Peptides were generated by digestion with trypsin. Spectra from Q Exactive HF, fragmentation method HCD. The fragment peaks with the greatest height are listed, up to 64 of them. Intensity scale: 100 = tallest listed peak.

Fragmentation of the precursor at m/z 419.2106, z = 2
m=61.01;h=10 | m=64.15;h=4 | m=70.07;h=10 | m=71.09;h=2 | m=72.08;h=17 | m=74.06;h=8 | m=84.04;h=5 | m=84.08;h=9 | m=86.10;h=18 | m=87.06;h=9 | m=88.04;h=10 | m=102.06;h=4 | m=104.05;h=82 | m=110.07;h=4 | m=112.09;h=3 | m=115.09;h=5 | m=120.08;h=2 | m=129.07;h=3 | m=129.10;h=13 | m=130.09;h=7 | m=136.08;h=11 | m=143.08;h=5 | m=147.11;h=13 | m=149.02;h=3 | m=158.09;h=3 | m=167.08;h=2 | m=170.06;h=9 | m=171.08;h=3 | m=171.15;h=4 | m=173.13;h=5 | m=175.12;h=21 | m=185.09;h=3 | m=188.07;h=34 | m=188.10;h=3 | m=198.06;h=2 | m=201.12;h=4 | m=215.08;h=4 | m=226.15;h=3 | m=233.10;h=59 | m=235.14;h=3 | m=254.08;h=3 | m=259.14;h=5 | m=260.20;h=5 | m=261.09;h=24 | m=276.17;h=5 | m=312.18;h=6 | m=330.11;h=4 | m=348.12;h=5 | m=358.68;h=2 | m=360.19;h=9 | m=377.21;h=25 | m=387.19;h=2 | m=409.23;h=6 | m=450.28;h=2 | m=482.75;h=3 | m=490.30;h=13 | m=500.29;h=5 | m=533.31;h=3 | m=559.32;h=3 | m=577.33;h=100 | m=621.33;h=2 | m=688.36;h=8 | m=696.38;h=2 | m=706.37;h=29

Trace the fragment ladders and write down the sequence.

Since the precursor at m/z 419.2106 has charge 2+, its neutral mass is 836.407 Da.

y ions: C-terminus first, starting mass water plus a proton (19.018):
y1 175.12: +156.10 = R
y2 276.17: +101.05 = T
y3 377.21: +101.04 = T
y4 490.30: +113.09 = L/I
y5 577.33: +87.03 = S
y6 706.37: +129.04 = E
Remaining mass between the last y ion and MH+: 131.04 = M

b series, read from the N-terminus, starting from a proton (1.007):
b2 261.09: +260.08 = a gap, perhaps E + M
b3 348.12: +87.03 = S

The matched sequence, MESITTR, has a theoretical mass of 836.406 Da. Caveat: nothing in these steps tells L from I.

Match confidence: 99%
Ion assignments: Imm-T 74.06, Imm-E-H2O 84.04, Imm-L/I 86.10, Imm-E 102.06, Imm-M 104.05, Imm-R-NH3 112.09, y1-NH3 158.09, int(SI-CO) 173.13, y1 175.12, int(SI) 201.12, a2 233.10, y2-NH3 259.14, b2 261.09, y2 276.17, b3-H2O 330.11, b3 348.12, y3-NH3 360.19, y3 377.21, y4 490.30, y5-H2O 559.32, y5 577.33, y6-H2O 688.36, y6 706.37